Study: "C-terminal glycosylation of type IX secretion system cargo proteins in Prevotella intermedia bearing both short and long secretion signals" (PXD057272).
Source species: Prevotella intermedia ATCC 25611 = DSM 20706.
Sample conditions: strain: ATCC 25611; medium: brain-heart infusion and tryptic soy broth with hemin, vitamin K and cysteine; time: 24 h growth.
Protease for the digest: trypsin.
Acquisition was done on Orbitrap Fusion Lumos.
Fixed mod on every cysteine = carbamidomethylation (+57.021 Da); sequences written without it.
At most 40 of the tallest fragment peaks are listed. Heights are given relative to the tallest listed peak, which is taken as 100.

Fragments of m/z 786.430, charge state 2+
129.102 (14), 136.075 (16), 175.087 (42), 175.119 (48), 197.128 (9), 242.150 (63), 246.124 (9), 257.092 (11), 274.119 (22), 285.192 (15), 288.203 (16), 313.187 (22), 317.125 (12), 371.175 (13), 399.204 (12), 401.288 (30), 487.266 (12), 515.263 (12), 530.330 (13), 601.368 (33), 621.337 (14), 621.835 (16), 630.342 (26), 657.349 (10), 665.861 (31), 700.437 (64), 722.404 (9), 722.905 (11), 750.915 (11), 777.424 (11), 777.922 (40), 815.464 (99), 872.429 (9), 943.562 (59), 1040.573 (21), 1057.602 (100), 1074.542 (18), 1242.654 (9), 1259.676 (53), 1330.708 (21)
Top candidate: AGLAW(ox)NKDVAELIR
P(correct): 90%
Other possibilities: none found
Mods: oxidation on W5 | Formula: C70H114N20O21 | Calculated monoisotopic mass: 1570.8467 Da | Explained intensity: 87% | Bond coverage: 13 of 13 | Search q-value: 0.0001
Fragment ions: 175.12 y1; 242.15 b3; 246.12 AW(ox)-CO internal; 274.12 AW(ox) internal; 285.19 a4; 288.20 y2; 313.19 b4; 317.13 W(ox)N internal; 401.29 y3; 487.27 a5; 515.26 b5; 530.33 y4; 601.37 y5; 621.34 y10-H2O^2; 621.84 y10-NH3^2; 630.34 y10^2; 657.35 y11-NH3^2; 665.86 y11^2; 700.44 y6; 722.40 y12^2; 722.91 y12^2 M+1; 750.92 y13^2; 777.42 precursor-H2O^2; 777.92 precursor-NH3^2; 815.46 y7; 872.43 b8; 943.56 y8; 1040.57 y9-NH3; 1057.60 y9; 1242.65 y10-NH3; 1259.68 y10; 1330.71 y11